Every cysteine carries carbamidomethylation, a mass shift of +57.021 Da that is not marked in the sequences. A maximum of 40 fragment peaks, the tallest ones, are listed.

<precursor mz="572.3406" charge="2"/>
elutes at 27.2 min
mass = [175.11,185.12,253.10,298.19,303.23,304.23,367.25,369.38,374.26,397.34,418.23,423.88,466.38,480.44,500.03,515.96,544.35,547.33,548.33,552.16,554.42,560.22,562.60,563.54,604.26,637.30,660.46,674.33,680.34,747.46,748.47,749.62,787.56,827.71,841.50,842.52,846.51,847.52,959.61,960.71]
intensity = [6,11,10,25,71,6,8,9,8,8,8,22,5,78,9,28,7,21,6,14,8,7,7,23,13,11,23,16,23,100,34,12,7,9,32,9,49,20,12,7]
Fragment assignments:
175.11,y1 +R
303.23,y2 +K
418.23,y3 +D
547.33,y4 +E
660.46,y5 +I
747.46,y6 +S
374.26,y6^2
846.51,y7 +V
423.88,y7^2
959.61,y8 +I
480.44,y8^2
515.96,y9^2 +A
185.12,b2 +LA
298.19,b3 +I
397.34,b4 +V
841.50,b8
466.38,b5-H2O
369.38,a4
563.54,parent-H2O^2
548.33,y4+i
748.47,y6+i
842.52,b8+i
847.52,y7+i
960.71,y8+i
Candidate: LAIVSIEDKR [99%]
Calculated mass: 1142.6659 Da
Bonds covered: 9 of 9
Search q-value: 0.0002
Protein: Murein polymerase (ponA2, A0A5R1Z6W3)
Protein positions: 95-104
Species: Mycobacterium tuberculosis
Observed mass: 1142.667 Da
Stretches of unproven order: none

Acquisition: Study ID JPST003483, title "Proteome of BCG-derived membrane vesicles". The sample derives from Mycobacterium tuberculosis variant bovis BCG. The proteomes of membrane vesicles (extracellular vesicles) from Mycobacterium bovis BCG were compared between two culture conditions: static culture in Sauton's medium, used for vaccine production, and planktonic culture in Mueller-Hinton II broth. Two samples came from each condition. Sample details: strain: BCG; material: membrane vesicles; extract: SDS-PAGE in-gel tryptic digest. Protease used: trypsin. The instrument used was LTQ Orbitrap Velos Pro. Fragment m/z values are accurate only to about 0.5.